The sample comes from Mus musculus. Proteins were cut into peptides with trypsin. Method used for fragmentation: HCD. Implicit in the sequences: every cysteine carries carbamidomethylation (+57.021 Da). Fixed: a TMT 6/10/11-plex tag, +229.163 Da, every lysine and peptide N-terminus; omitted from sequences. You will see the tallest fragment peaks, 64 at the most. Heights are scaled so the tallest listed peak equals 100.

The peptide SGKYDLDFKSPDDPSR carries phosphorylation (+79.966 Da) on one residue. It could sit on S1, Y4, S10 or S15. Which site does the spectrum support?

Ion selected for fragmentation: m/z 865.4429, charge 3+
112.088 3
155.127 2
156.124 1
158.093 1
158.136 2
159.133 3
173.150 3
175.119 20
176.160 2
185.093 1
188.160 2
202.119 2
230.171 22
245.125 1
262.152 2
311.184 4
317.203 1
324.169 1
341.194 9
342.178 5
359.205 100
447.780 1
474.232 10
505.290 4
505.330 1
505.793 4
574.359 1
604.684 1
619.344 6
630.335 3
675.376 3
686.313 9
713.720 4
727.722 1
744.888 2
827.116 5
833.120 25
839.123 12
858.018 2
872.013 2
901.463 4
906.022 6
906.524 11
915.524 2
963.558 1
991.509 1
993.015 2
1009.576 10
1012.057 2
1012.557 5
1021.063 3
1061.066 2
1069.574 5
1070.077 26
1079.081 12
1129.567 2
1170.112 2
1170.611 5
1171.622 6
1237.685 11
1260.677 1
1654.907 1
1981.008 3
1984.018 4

Localization to S10 is in line with y_3+ at 359.205, y_4+ at 474.232 and y_6+ at 686.313; localization to S15 is not. The evidence from b_7++ at 619.344, b_5+ at 1009.576 and b_7+ at 1237.685 fits S10 and not Y4. With the modification on S10 there is a fit to b_7++ at 619.344, b_5+ at 1009.576 and b_7+ at 1237.685; with it on S1 there is not. SGKYDLDFKS[Phospho]PDDPSR, modified at S10.

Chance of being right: 99%
Peaks accounted for: imm R-NH3 at 112.088; y_1-NH3+ at 158.093; y_1+ at 175.119; internal PS at 185.093; tag ion at 230.171; y_2-NH3+ at 245.125; y_2+ at 262.152; b_1+ at 317.203; y_3-H2O+ at 341.194; y_3-NH3+ at 342.178; y_3+ at 359.205; b_4++ at 447.780; y_4+ at 474.232; b_5++ at 505.290; b_5++ 13C at 505.793; b_7++ at 619.344; y_9-H3PO4++ at 630.335; y_6+ at 686.313; b_10-H3PO4++ at 906.022; b_10-H3PO4++ 13C at 906.524; b_5+ at 1009.576; b_12-H3PO4++ at 1012.057; b_13-H3PO4++ at 1069.574; b_7+ at 1237.685